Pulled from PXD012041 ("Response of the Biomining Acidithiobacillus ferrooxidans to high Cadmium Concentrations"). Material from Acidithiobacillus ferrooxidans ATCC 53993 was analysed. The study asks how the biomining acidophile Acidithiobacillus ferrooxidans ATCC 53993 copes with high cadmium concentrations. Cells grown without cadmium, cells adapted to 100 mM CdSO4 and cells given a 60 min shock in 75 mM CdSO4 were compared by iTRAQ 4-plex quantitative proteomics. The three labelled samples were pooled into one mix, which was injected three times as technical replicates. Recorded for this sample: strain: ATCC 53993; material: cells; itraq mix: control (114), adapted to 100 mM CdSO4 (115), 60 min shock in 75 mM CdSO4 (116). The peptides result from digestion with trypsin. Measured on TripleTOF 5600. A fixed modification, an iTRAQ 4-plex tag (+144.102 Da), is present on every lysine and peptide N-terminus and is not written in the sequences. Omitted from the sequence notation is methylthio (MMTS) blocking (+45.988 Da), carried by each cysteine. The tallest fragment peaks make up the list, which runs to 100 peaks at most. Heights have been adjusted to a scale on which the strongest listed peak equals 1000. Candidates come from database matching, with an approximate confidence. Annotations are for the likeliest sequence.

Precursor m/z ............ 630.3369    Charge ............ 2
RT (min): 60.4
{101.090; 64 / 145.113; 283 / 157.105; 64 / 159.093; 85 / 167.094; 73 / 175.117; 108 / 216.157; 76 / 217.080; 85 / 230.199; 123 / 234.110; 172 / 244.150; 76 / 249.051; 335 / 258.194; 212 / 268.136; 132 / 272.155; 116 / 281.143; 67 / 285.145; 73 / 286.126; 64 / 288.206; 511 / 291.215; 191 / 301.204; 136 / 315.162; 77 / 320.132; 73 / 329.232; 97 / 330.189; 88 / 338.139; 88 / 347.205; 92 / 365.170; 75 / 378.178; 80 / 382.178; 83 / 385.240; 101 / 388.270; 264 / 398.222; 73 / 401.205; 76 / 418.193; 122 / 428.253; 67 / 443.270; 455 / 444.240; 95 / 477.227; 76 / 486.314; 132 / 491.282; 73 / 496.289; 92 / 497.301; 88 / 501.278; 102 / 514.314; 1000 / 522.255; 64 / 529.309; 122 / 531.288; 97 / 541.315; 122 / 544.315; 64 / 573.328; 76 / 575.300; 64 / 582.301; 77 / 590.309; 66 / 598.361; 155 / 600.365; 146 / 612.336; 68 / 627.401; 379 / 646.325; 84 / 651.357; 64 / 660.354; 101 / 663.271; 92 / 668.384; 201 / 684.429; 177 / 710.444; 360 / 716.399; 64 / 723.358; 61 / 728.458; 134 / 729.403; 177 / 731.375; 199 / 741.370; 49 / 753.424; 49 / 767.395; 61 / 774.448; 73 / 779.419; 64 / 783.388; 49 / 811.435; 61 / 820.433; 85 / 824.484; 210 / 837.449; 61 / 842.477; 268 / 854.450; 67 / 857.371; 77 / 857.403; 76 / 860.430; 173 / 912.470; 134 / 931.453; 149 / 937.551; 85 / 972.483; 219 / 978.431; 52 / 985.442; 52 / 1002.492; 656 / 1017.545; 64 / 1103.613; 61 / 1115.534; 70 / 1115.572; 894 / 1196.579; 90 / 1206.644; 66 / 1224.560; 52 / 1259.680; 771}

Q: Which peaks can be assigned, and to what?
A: 175.12: y1 +R, 288.21: y2 +L, 531.29: y4 +QD, 731.38: y6 +AE, 860.43: y7 +E, 931.45: y8 +A, 1002.49: y9 +A, 258.19: b1 +I, 329.23: b2 +A, 529.31: b4 +AE, 729.40: b6 +AE, 972.48: b8 +QD, 230.20: a1, 1259.68: precursor

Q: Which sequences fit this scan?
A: IAAEAEQDLR, very high

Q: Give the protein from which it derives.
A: Phosphoserine aminotransferase (serC, B5EPR5), residues 50 to 59.

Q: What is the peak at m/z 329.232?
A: Ion b2 is the peak at m/z 329.232: the first 2 residues (IA), charge 1+.

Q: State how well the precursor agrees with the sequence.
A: The error is -3.7 ppm relative to the theoretical m/z of 630.3392.

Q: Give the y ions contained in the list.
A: y1, y2, y4, y6, y7, y8 and y9.